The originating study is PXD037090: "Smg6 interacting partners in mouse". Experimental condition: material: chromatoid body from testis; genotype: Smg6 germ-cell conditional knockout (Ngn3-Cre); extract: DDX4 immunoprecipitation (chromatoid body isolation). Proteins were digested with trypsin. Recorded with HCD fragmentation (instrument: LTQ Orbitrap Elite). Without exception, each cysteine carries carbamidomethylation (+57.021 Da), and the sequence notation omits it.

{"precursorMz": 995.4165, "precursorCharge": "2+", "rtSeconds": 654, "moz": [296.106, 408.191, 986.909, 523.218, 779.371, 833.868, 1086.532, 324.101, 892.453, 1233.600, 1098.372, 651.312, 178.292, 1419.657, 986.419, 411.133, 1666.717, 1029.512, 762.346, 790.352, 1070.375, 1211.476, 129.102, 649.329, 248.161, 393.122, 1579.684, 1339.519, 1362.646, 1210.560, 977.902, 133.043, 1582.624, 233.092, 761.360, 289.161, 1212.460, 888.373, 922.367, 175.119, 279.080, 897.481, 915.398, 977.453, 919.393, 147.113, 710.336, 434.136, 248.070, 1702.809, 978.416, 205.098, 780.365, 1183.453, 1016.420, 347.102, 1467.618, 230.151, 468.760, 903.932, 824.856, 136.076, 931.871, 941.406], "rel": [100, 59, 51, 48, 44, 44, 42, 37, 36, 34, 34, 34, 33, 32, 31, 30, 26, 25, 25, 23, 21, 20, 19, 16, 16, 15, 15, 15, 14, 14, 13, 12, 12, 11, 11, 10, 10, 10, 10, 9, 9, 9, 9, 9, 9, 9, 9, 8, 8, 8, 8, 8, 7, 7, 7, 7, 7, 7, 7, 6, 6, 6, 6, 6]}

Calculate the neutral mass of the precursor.
Taking the proton mass 1.00728 off the m/z and then multiplying by 2 gives 1988.818 Da.

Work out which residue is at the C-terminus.
Lysine (K).

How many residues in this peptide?
The peptide is 16 residues long.

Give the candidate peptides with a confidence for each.
CYSCGEFGHIQKDCTK
Certainty: 99%

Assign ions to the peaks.
- a2, 296.106
- y3, 408.191
- precursor-NH3++, 986.909
- y4, 523.218
- y6, 779.371
- y14++, 833.868
- y9, 1086.532
- b2, 324.101
- y7, 892.453
- y10, 1233.600
- b9, 1098.372
- y5, 651.312
- y12, 1419.657
- precursor-H2O++, 986.419
- b3, 411.133
- y14, 1666.717
- y8, 1029.512
- y6-NH3, 762.346
- y13++, 790.352
- a9, 1070.375
- y1-H2O, 129.102
- y2, 248.161
- b3-H2O, 393.122
- y13, 1579.684
- b11, 1339.519
- y11, 1362.646
- a1, 133.043
- b13, 1582.624
- y6-H2O, 761.360
- b15++, 922.367
- y15++, 915.398
- y1, 147.113
- y12++, 710.336
- int SCGE, 434.136
- int SC, 248.070
- int FG, 205.098
- int CGE, 347.102
- b12, 1467.618
- y2-H2O, 230.151
- y14-H2O++, 824.856
- imm. Y, 136.076

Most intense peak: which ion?
The peak at m/z 296.106 is a2: the first 2 residues (CY), charge 1+, minus CO.

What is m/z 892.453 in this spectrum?
m/z 892.453, ion y7, the last 7 residues (IQKDCTK), charge 1+.

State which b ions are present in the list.
b2, b3, b9, b11, b12, b13 and b15.